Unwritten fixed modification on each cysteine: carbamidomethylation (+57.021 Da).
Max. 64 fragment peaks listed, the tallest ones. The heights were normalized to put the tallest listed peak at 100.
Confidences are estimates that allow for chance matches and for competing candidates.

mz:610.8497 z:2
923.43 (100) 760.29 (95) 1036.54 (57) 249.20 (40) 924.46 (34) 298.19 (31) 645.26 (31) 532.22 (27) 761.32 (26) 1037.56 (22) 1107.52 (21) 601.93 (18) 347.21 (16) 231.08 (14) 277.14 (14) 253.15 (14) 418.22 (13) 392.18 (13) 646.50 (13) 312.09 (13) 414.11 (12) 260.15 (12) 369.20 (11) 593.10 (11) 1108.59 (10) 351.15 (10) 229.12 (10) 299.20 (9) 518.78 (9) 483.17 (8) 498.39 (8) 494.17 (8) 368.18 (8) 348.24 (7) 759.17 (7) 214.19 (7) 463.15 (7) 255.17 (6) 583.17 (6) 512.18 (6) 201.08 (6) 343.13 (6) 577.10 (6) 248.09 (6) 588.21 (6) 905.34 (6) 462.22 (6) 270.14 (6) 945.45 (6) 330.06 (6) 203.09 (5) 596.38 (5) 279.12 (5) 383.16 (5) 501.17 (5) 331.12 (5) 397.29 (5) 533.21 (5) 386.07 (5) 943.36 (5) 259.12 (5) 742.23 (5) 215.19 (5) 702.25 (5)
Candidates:
1) LALYDINASIK [0.99]
Mods: none
Calculated mass: 1219.6812 Da
Backbone bonds with an ion: 9 of 10
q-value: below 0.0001
Species: Bacillus subtilis
Order taken from the database: I10-K11
Annotated peaks:
923.43 (100) [y8] 760.29 (95) [y7] 1036.54 (57) [y9] 249.20 (40) [none] 924.46 (34) [y8 isotope] 298.19 (31) [b3] 645.26 (31) [y6] 532.22 (27) [y5] 761.32 (26) [y7 isotope] 1037.56 (22) [y9 isotope] 1107.52 (21) [y10] 601.93 (18) [p-H2O++] 347.21 (16) [y3] 231.08 (14) [none] 277.14 (14) [none] 253.15 (14) [none] 418.22 (13) [y4] 392.18 (13) [none] 646.50 (13) [none] 312.09 (13) [none] 414.11 (12) [none] 260.15 (12) [y2] 369.20 (11) [none] 593.10 (11) [none] 1108.59 (10) [y10 isotope] 351.15 (10) [none] 229.12 (10) [none] 299.20 (9) [none] 518.78 (9) [y9++] 483.17 (8) [none] 498.39 (8) [none] 494.17 (8) [none] 368.18 (8) [none] 348.24 (7) [none] 759.17 (7) [none] 214.19 (7) [none] 463.15 (7) [none] 255.17 (6) [none] 583.17 (6) [none] 512.18 (6) [none] 201.08 (6) [none] 343.13 (6) [none] 577.10 (6) [none] 248.09 (6) [none] 588.21 (6) [none] 905.34 (6) [y8-H2O] 462.22 (6) [y8++] 270.14 (6) [a3] 945.45 (6) [none] 330.06 (6) [none] 203.09 (5) [none] 596.38 (5) [none] 279.12 (5) [none] 383.16 (5) [none] 501.17 (5) [none] 331.12 (5) [none] 397.29 (5) [none] 533.21 (5) [y5 isotope] 386.07 (5) [none] 943.36 (5) [b9-H2O] 259.12 (5) [none] 742.23 (5) [none] 215.19 (5) [none] 702.25 (5) [none]

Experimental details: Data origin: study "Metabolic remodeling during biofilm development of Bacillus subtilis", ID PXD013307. The sample was obtained from Bacillus subtilis subsp. subtilis NCIB 3610 = ATCC 6051 = DSM 10. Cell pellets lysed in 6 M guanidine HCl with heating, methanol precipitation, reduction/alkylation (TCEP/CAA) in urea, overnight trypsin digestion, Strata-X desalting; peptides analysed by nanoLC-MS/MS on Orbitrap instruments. Digested with trypsin. Fragmentation type: HCD. Fragments were measured at unit resolution, so match them within 0.5 m/z.